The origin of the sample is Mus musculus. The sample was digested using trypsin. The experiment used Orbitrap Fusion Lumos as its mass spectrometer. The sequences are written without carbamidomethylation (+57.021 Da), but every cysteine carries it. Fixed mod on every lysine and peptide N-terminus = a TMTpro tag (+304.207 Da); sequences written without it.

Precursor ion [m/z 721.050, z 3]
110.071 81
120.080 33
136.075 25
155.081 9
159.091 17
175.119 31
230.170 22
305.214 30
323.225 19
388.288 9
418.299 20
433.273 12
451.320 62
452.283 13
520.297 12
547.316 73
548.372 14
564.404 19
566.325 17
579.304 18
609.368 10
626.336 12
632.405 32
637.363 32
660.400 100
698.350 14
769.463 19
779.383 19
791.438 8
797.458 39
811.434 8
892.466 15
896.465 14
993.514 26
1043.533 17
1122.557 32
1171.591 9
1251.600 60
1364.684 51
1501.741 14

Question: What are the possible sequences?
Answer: GANLHLEETLAEFWAR (prob. 0.99)

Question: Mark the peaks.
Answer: immonium H 110.071, immonium F 120.080, immonium W 159.091, y1 175.119, cleaved tag 305.214, b2 433.273, b7 2+ 520.297, b3 547.316, y4 579.304, b9-H2O 2+ 626.336, a4 632.405, b4 660.400, a5 769.463, y6 779.383, b5 797.458, y7 892.466, y8 993.514, y9 1122.557, y10 1251.600, y11 1364.684, y12 1501.741

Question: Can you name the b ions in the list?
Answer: b2, b3, b4, b5 and b7.

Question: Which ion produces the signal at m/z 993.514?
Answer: The peak at m/z 993.514 is y8: the last 8 residues (TLAEFWAR), charge 1+.

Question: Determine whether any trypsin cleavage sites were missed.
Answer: No missed cleavages.